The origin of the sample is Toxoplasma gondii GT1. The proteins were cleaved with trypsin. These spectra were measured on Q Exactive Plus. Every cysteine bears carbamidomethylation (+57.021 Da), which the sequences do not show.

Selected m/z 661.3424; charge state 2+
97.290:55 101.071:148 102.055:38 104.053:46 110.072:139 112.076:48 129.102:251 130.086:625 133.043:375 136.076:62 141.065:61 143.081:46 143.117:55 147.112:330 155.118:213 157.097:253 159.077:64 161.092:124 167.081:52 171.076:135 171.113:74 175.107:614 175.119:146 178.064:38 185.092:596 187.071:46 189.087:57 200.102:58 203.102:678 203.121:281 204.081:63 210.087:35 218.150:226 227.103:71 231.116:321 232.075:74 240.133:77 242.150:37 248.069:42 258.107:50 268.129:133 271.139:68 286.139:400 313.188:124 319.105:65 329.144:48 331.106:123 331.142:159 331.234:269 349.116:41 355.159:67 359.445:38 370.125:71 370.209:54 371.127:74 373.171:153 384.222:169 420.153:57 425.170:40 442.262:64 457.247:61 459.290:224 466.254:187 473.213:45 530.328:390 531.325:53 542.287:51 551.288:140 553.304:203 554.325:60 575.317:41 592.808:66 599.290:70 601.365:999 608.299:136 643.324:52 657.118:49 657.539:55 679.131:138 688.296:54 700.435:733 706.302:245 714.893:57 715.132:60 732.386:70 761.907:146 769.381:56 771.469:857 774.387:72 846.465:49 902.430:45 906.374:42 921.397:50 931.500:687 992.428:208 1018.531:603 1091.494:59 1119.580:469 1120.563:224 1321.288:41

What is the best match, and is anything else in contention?
- TTTSCAVAAQLAK, 99%

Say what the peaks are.
y1 = 147.112, y2 = 218.150, y3 = 331.234, y4 = 459.290, y5 = 530.328, y6 = 601.365, y7 = 700.435, y8 = 771.469, y9 = 931.500, y9++ = 466.254, y10 = 1018.531, y11 = 1119.580, b2 = 203.102, y1-H2O = 129.102, y1-NH3 = 130.086, y4-NH3 = 442.262, y11-H2O++ = 551.288, b2-H2O = 185.092, b3-H2O = 286.139, b4-H2O = 373.171, a2 = 175.107, int AA = 143.081, int AV-CO = 143.117, int TS-CO = 161.092, int TS-H2O = 171.076, int AV = 171.113, int TS = 189.087, int AQ = 200.102, int CA-CO = 204.081, int CA = 232.075, int QL = 242.150, int SC = 248.069, int AAQ = 271.139, int AQL = 313.188, int SCA = 319.105, int TSC-H2O = 331.106, int CAV = 331.142, int TSC = 349.116, int VAAQ = 370.209, int AAQL = 384.222, int TSCA = 420.153, imm Q = 101.071, imm C(cam) = 133.043

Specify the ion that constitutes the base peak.
m/z 601.365 is labelled y6, which refers to the last 6 residues (AAQLAK), charge 1+.

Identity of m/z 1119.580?
The peak at m/z 1119.580 belongs to y11, i.e. the last 11 residues (TSCAVAAQLAK), charge 1+.

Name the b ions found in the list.
b2.